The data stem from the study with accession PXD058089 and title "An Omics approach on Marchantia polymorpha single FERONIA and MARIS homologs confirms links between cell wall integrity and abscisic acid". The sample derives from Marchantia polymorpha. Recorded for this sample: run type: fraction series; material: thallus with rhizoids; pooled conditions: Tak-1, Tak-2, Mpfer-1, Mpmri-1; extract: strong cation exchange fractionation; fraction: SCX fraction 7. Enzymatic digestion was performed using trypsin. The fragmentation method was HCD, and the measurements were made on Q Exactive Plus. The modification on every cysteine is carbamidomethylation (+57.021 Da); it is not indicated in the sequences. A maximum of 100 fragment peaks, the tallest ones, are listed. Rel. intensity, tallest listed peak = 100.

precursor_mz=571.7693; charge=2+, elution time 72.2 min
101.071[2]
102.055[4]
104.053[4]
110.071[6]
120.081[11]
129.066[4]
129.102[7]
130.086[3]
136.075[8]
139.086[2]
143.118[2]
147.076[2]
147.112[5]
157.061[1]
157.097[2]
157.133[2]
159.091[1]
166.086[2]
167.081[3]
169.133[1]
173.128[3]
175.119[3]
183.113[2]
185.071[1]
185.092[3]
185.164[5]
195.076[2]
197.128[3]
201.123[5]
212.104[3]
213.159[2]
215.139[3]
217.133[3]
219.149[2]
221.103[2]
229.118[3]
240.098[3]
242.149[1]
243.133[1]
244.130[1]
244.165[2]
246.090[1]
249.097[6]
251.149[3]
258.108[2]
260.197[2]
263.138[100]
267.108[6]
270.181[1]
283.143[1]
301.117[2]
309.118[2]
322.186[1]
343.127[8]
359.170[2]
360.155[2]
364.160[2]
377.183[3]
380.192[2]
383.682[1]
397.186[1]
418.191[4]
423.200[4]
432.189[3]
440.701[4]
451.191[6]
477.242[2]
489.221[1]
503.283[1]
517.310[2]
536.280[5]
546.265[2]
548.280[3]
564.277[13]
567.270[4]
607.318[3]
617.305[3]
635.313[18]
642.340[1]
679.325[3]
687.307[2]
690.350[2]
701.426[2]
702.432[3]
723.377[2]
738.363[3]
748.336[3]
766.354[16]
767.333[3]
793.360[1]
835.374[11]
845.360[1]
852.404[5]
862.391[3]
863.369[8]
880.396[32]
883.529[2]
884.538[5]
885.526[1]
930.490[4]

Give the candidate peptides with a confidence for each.
* SPEHLAMNPF: secure, 99%

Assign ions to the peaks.
166.09: y1 | 263.14: y2 | 377.18: y3 | 185.09: b2 | 451.19: b4 | 564.28: b5 | 635.31: b6 | 766.35: b7 | 383.68: b7++ | 880.40: b8 | 440.70: b8++ | 359.17: y3-H2O | 360.16: y3-NH3 | 167.08: b2-H2O | 546.27: b5-H2O | 617.31: b6-H2O | 748.34: b7-H2O | 862.39: b8-H2O | 863.37: b8-NH3 | 432.19: b8-NH3++ | 157.10: a2 | 423.20: a4 | 536.28: a5 | 607.32: a6 | 738.36: a7 | 852.40: a8 | 212.10: int. NP | 246.09: int. MN | 249.10: int. EH-H2O | 251.15: int. HL | 267.11: int. EH | 322.19: int. HLA | 364.16: int. PEH | 380.19: int. EHL | 477.24: int. PEHL | 548.28: int. PEHLA | 679.33: int. PEHLAM | 102.06: Imm-E | 104.05: Imm-M | 110.07: Imm-H | 120.08: Imm-F

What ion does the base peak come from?
You are looking at y2 at m/z 263.138, which corresponds to the last 2 residues (PF), charge 1+.